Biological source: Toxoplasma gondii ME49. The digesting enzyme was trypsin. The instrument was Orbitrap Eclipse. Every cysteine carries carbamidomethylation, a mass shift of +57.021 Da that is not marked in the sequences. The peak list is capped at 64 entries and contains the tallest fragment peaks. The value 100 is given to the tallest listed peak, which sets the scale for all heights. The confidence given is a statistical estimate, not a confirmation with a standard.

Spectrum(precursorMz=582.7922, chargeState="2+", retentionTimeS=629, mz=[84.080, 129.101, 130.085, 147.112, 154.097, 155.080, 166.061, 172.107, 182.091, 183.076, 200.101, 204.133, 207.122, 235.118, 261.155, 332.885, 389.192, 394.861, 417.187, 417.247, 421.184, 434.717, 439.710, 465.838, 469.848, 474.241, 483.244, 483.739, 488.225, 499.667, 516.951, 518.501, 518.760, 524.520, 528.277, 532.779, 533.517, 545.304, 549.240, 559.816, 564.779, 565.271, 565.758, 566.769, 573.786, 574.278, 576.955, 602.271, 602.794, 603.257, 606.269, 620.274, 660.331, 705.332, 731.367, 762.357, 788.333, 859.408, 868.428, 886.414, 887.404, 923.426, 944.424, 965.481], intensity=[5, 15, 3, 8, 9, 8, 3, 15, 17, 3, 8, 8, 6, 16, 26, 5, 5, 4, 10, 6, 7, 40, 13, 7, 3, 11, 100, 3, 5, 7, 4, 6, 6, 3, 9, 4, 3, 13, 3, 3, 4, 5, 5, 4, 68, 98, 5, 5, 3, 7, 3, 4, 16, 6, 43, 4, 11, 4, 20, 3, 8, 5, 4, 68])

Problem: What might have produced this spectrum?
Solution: {"QAPHADQGVGGK": "firm, 99%"}

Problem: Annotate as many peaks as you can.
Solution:
- y1 +K, 147.11
- y2 +G, 204.13
- y3 +G, 261.16
- y5 +GV, 417.25
- y6 +Q, 545.30
- y7 +D, 660.33
- y8 +A, 731.37
- y9 +H, 868.43
- y9^2, 434.72
- y10 +P, 965.48
- y10^2, 483.24
- y11^2 +A, 518.76
- b2 +QA, 200.10
- b6, 620.27
- y1-18, 129.10
- y1-17, 130.09
- y6-17, 528.28
- y10-18^2, 474.24
- b2-18, 182.09
- b2-17, 183.08
- b4-17, 417.19
- b5-17, 488.23
- b6-18, 602.27
- b6-17, 603.26
- b8-17, 788.33
- b9-18, 886.41
- b9-17, 887.40
- b10-17, 944.42
- a2, 172.11
- p-18^2, 573.79
- p-17^2, 574.28
- internal-PH-28, 207.12
- internal-PH, 235.12
- internal-PHAD, 421.18
- internal-PHADQ, 549.24
- imm(K-17), 84.08